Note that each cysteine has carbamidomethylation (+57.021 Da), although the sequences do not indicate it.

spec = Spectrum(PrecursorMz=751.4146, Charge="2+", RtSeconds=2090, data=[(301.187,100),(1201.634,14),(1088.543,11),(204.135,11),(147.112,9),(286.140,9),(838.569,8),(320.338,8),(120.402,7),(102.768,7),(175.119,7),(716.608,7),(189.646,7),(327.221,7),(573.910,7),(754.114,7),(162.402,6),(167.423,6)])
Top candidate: KGQSVTITSDAIPGK
Est. probability: 0.90
Not ruled out: none found
Modifications: none
Explained intensity: 61%
Bonds covered: 4 of 14
Organism: Bacillus amyloliquefaciens
Measured neutral mass: 1500.815 Da
Identified fragments:
- 147.112: y1+
- 204.135: y2+
- 301.187: y3+
- 1088.543: b11+
- 1201.634: b12+

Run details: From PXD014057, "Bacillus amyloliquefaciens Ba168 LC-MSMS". Organism: Bacillus amyloliquefaciens. Peptides were generated by digestion with trypsin. What were the spectra measured on? Q Exactive.